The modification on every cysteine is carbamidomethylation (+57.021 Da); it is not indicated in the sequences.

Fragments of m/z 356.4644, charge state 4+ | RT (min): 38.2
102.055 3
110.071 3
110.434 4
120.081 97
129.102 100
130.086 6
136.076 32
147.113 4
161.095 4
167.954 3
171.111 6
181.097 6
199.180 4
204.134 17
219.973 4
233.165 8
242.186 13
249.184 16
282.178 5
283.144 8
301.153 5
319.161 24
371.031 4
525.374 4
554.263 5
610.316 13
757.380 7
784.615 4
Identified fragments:
147.113,y1 +K
204.134,y2 +G
319.161,y3 +N[Deamidated]
610.316,y5 +YK
757.380,y6 +F
242.186,b2 +KI
129.102,y1-18
130.086,y1-17
554.263,internal FYKN[Deamidated]
120.081,immonium F
136.076,immonium Y
Top hit: KIPTLIFYKN[Deamidated]GK 0.99
Calculated monoisotopic mass: 1421.8282 Da; Mass error: +0.2 ppm; Explained intensity: 78%; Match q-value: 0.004; Measured neutral mass: 1421.828 Da; Residues the ladder does not order: K1-I2, P3-I6, Y8-K9

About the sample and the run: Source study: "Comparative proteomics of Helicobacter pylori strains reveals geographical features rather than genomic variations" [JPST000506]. Sample conditions: organism: Helicobacter pylori. The protease here was trypsin.